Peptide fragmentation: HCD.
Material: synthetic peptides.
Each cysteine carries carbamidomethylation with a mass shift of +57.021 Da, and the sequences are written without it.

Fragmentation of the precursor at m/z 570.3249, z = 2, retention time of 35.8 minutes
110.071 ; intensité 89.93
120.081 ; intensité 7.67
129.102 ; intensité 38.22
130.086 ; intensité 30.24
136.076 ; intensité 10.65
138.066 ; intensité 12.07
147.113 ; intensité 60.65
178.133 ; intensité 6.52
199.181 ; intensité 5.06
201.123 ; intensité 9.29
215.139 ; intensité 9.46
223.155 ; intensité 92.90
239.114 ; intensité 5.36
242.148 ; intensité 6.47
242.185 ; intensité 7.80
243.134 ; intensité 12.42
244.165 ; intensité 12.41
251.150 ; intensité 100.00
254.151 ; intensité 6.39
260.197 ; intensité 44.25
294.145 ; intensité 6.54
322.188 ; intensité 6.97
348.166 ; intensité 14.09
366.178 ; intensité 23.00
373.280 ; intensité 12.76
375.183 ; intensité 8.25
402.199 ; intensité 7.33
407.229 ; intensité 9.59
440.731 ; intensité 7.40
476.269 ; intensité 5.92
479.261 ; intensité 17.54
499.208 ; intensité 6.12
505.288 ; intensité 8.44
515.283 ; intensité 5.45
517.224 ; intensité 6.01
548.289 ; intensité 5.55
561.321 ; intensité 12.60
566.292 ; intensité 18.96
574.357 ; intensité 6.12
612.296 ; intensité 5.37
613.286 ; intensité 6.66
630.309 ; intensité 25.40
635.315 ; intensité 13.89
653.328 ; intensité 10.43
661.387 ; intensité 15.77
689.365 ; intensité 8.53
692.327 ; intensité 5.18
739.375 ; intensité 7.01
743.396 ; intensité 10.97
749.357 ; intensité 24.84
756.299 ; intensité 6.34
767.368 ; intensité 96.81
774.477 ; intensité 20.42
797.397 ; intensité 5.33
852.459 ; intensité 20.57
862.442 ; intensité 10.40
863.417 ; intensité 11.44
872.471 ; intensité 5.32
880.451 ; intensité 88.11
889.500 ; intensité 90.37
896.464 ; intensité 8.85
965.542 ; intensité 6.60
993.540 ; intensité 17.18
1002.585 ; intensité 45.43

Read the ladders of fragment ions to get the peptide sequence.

The precursor at m/z 570.3249, charge 2+, has a neutral mass of 1138.635 Da.

y-ion series, C-terminus onward, starting at 19.018 (water plus a proton):
y1 147.113: +128.095 = K
y2 260.197: +113.084 = L/I
y3 373.280: +113.083 = L/I
y5 574.357: +201.077 = a gap (could be N + S, in either order)
y6 661.387: +87.030 = S
y7 774.477: +113.090 = L/I
y8 889.500: +115.023 = D
y9 1002.585: +113.085 = L/I
From the last y ion to the intact peptide (MH+): 137.06 = H

b ions: N-terminus first, starting mass one proton (1.007):
b2 251.150: +250.143 = a gap (could be H + L/I, in either order)
b3 366.178: +115.028 = D
b4 479.261: +113.083 = L/I
b5 566.292: +87.031 = S
b6 653.328: +87.036 = S
b7 767.368: +114.040 = N
b8 880.451: +113.083 = L/I
b9 993.540: +113.089 = L/I
From the last b ion to the whole peptide (MH+, less water): 128.09 = K

Peptide match HLDLSSNLLK; calc. mass 1138.635 Da. The ladders do not distinguish L from I.

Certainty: 0.99
Explained peaks: {"147.11": "y1", "260.20": "y2", "373.28": "y3", "574.36": "y5", "661.39": "y6", "774.48": "y7", "889.50": "y8", "1002.59": "y9", "251.15": "b2", "366.18": "b3", "479.26": "b4", "566.29": "b5", "653.33": "b6", "767.37": "b7", "880.45": "b8", "440.73": "b8^2", "993.54": "b9", "129.10": "y1-H2O", "130.09": "y1-NH3", "242.19": "y2-H2O", "872.47": "y8-NH3", "348.17": "b3-H2O", "548.29": "b5-H2O", "635.32": "b6-H2O", "749.36": "b7-H2O", "375.18": "b7-H2O^2", "862.44": "b8-H2O", "863.42": "b8-NH3", "223.16": "a2", "739.38": "a7", "852.46": "a8", "965.54": "a9", "561.32": "precursor-H2O^2", "201.12": "internal LS", "402.20": "internal LSSN", "110.07": "imm. H"}